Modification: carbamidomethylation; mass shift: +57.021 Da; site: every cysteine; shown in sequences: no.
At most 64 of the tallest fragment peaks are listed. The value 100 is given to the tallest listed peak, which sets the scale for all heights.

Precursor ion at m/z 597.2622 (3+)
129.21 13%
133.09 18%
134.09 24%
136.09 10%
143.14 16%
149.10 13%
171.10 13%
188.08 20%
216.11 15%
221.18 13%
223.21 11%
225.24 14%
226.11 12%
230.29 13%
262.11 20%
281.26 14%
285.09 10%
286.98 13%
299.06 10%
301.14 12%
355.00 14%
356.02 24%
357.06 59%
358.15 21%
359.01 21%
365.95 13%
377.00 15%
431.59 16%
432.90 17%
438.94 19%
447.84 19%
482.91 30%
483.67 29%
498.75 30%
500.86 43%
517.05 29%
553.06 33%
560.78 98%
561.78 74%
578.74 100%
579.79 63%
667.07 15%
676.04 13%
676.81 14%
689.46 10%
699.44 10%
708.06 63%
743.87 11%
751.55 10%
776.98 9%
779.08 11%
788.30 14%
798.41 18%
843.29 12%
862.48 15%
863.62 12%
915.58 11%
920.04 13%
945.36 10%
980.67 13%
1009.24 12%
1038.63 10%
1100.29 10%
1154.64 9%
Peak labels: y2 +DK (262.11) | y7 (862.48) | y7²⁺ (431.59) | y12²⁺ (708.06) | y13²⁺ +C (788.30) | b2 +NT (216.11) | b3-NH3 (359.01) | a2 (188.08)
Top hit: NTCPPKDDPQVM(ox)EDK
Match confidence: probable
PTMs: oxidation on M12
Formula: C72H116N20O29S2
Calculated monoisotopic mass: 1788.7659 Da
Bond coverage: 4 of 14
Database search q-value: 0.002
Protein match: Proline-rich protein 3 (PRR3, P79522)
Residues: 141-155
Precursor neutral mass: 1788.765 Da

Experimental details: Origin (species): Homo sapiens. The digest was prepared with trypsin. The peptides were measured on Orbitrap Fusion Lumos. MS2 resolution: low (0.5 m/z tolerance).